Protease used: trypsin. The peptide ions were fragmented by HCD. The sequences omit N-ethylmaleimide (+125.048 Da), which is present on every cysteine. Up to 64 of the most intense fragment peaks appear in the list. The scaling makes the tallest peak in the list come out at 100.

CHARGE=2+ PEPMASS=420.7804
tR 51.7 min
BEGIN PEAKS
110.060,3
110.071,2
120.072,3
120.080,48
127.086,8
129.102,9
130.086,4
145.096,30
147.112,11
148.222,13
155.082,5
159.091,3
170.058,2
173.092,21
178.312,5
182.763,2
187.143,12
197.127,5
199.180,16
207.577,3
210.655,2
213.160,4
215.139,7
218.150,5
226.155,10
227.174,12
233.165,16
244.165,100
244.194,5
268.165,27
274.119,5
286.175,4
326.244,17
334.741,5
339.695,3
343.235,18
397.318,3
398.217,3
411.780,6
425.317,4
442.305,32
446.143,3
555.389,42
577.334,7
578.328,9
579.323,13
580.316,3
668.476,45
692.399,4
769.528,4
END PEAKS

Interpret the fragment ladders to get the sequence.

In neutral form, the 2+ precursor at m/z 420.7804 has a mass of 839.546 Da.

y series, reading in from the C-terminus, initial value water plus a proton (19.018):
y1 147.112: +128.094 = K
y2 244.165: +97.053 = P
y3 343.235: +99.070 = V
y4 442.305: +99.070 = V
y5 555.389: +113.084 = L/I
y6 668.476: +113.087 = L/I
y7 769.528: +101.052 = T
Subtracting the last y ion from MH+: 71.03 = A

b ladder, starting at 1.007 for a proton, read from the N-terminus:
b2 173.092: +172.085 = a gap that fits A + T (order open)
b3 286.175: +113.083 = L/I

For the matched peptide, ATLIVVPK, the calculated mass is 839.548 Da. The masses do not tell L from I, so that choice is not read from the ladders.

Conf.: almost certain, 99%
Fragment ions:
y1-H2O	129.102
y1-NH3	130.086
a2	145.096
y1	147.112
b2-H2O	155.082
b2	173.092
int(TL-CO)	187.143
int(VP)	197.127
int(LI-CO)	199.180
int(IV)	213.160
int(TL)	215.139
y2-H2O	226.155
int(LI)	227.174
y2	244.165
b3-H2O	268.165
b3	286.175
int(LIV)	326.244
y6^2+	334.741
y3	343.235
prec-H2O^2+	411.780
int(LIVV)	425.317
y4	442.305
y5	555.389
y6	668.476
y7	769.528